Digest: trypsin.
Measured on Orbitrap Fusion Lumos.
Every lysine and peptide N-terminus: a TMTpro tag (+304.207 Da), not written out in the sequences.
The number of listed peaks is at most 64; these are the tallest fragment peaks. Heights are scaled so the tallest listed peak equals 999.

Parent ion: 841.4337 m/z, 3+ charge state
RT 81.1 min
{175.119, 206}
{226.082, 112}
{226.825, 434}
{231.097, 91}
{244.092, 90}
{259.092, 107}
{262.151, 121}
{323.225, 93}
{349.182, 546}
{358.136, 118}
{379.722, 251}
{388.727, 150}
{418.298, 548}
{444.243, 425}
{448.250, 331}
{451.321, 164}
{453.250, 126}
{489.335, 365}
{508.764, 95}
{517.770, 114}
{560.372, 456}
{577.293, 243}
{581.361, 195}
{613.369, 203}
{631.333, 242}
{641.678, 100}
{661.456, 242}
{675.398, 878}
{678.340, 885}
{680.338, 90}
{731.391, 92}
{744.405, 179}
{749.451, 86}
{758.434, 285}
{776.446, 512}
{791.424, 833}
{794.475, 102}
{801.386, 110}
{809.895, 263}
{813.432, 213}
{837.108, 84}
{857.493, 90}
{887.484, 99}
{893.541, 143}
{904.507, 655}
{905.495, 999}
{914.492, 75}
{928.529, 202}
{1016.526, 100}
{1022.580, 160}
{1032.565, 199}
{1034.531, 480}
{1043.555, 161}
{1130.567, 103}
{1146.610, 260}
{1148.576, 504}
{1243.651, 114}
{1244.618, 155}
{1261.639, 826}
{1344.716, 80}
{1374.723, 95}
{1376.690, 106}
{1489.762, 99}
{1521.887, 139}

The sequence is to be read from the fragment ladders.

Precursor neutral mass is 2521.279 Da (m/z 841.4337, charge state 3+).

Beginning at water plus a proton (19.018), read the y ions from the C-terminus:
y1 175.119: +156.101 = R
y2 262.151: +87.032 = S
y3 349.182: +87.031 = S
y4 448.250: +99.068 = V
y5 577.293: +129.043 = E
y6 678.340: +101.047 = T
y7 791.424: +113.084 = L/I
y8 904.507: +113.083 = L/I
y9 1032.565: +128.058 = Q
y10 1146.610: +114.045 = N
y12 1374.723: +228.113 = a gap that could be D + L/I, or E + V, or M + P
Remainder from the last y ion to MH+: 1147.56 = residues not identified by this step

b series | from N-terminus | start H+ (1.007):
b1 418.298: +417.291 = L/I with the terminal +304.21
b2 489.335: +71.037 = A
b3 560.372: +71.037 = A
b4 675.398: +115.026 = D
b5 776.446: +101.048 = T
b6 905.495: +129.049 = E
b7 1034.531: +129.036 = E
b8 1148.576: +114.045 = N
b10 1376.690: +228.114 = a gap that could be D + L/I, or E + V

Reading, N- to C-terminus: LAADTEEN[gap 228.114]NQLLTEVSSR (unresolved stretches are given as masses). Leu and Ile weigh the same, so both are written L.

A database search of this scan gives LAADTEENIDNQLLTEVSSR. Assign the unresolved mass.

ID weighs 228.111, for the gap of 228.114.
Its calculated mass is 2521.283 Da, and the precursor gives 2521.279.

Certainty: 99%
Annotation:
y1 +R 175.119
y2 +S 262.151
y3 +S 349.182
y4 +V 448.250
y5 +E 577.293
y6 +T 678.340
y7 +L 791.424
y8 +L 904.507
y9 +Q 1032.565
y10 +N 1146.610
y12 +ID 1374.723
b1 +L 418.298
b2 +A 489.335
b3 +A 560.372
b4 +D 675.398
b5 +T 776.446
b6 +E 905.495
b7 +E 1034.531
b8 +N 1148.576
b10 +ID 1376.690
y8-NH3^2+ 444.243
b5-H2O 758.434
b6-H2O 887.484
b7-H2O 1016.526
b8-H2O 1130.567
b9-H2O 1243.651
precursor^2+ 1261.639
int. EN-H2O 226.082
int. TE 231.097
int. EN 244.092
int. EE 259.092
int. DNQ 358.136
Probably co-isolated: GLTFAVEPIK, charge 2, m/z 842.02; its peaks: y1 451.321, y3 661.456, b5 794.475, b6 893.541, b7 1022.580